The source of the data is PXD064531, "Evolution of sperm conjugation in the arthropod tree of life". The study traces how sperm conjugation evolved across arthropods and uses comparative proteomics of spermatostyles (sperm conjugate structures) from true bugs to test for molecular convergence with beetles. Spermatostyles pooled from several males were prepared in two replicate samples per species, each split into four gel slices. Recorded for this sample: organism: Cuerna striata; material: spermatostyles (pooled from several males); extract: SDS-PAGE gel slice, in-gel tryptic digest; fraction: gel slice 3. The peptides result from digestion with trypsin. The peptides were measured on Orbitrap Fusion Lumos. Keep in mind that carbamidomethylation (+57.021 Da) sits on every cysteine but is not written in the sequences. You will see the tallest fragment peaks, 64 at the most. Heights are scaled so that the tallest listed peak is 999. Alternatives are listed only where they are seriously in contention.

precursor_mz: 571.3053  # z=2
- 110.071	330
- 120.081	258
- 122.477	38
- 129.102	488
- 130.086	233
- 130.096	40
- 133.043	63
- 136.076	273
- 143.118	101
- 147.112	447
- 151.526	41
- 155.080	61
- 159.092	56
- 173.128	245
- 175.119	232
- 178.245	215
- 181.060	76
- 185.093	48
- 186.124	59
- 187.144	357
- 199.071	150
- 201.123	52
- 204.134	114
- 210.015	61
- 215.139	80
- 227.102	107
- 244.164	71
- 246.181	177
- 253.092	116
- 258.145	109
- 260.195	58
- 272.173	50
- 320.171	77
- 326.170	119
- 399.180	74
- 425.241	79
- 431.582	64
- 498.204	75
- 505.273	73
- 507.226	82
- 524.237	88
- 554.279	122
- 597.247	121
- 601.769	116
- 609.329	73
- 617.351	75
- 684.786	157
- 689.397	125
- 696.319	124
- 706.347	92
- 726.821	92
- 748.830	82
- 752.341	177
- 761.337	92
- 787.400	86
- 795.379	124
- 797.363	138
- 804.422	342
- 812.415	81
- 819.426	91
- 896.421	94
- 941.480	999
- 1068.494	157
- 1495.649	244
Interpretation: SIHDALCVVK
Reliability: confident
Modified residues: only the fixed ones; Mass error: -0.1 ppm; Cleavages seen: 8 of 9; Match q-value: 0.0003; Precursor neutral mass: 1140.596 Da; Stretches of unproven order: S1-I2
Labelled peaks: imm H at 110.071; y1-H2O at 129.102; y1-NH3 at 130.086; imm C(cam) at 133.043; y1 at 147.112; a2 at 173.128; b2 at 201.123; y2 at 246.181; b3-H2O at 320.171; b7++ at 399.180; y4 at 505.273; b5 at 524.237; y6 at 689.397; y7-NH3 at 787.400; b7 at 797.363; y7 at 804.422; b8 at 896.421; y8 at 941.480